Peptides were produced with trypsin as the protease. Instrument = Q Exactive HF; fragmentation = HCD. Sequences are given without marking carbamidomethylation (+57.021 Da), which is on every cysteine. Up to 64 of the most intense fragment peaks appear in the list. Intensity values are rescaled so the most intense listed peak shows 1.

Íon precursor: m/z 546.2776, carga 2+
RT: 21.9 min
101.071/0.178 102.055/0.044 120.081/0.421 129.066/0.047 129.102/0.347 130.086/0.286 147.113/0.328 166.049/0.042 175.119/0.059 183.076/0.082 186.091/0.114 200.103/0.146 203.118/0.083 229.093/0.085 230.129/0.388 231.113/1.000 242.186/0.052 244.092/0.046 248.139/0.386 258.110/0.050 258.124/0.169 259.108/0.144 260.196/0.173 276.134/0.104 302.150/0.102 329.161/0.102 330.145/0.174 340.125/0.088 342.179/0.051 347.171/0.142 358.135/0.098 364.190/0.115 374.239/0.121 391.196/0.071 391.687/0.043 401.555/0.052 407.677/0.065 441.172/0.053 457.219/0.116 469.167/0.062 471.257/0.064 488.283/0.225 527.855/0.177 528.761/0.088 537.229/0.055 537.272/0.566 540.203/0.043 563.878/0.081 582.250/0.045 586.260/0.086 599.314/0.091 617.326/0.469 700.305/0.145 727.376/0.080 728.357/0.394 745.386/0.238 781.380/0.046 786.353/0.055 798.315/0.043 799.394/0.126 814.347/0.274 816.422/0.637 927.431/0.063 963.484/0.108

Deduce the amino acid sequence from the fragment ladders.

The 2+ precursor ion, m/z 546.2776, has neutral mass 1090.541 Da.

The y series is read from the C-terminus and starts from water plus a proton (19.018):
y1 147.113: +128.095 = K
y2 260.196: +113.083 = L/I
y3 374.239: +114.043 = N
y4 488.283: +114.044 = N
y5 617.326: +129.043 = E
y6 745.386: +128.060 = Q
y7 816.422: +71.036 = A
y8 963.484: +147.062 = F
Mass difference, last y ion to MH+: 128.06 = Q

b ions read from the N-terminal end; the starting point is a proton (1.007):
b2 276.134: +275.127 = perhaps F + Q, or K + M(+15.99) (order unknown)
b3 347.171: +71.037 = A

The matched sequence, QFAQENNLK, has a theoretical mass of 1090.541 Da. Caveat: nothing in these steps tells L from I.

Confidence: 99%
Identified fragments: {"101.071": "a1", "102.055": "imm. E", "120.081": "imm. F", "129.102": "y1-H2O", "130.086": "y1-NH3", "147.113": "y1", "200.103": "int. AQ", "229.093": "int. NN", "242.186": "y2-H2O", "244.092": "int. EN", "248.139": "a2", "258.110": "int. QE", "258.124": "b2-H2O", "259.108": "b2-NH3", "260.196": "y2", "276.134": "b2", "329.161": "b3-H2O", "330.145": "b3-NH3", "340.125": "int. ENN-H2O", "342.179": "int. NNL", "347.171": "b3", "358.135": "int. ENN", "364.190": "y6-H2O 2+", "374.239": "y3", "457.219": "b4-H2O", "471.257": "y4-NH3", "488.283": "y4", "537.272": "precursor-H2O 2+", "586.260": "b5-H2O", "599.314": "y5-H2O", "617.326": "y5", "700.305": "b6-H2O", "727.376": "y6-H2O", "728.357": "y6-NH3", "745.386": "y6", "799.394": "y7-NH3", "814.347": "b7-H2O", "816.422": "y7", "927.431": "b8-H2O", "963.484": "y8"}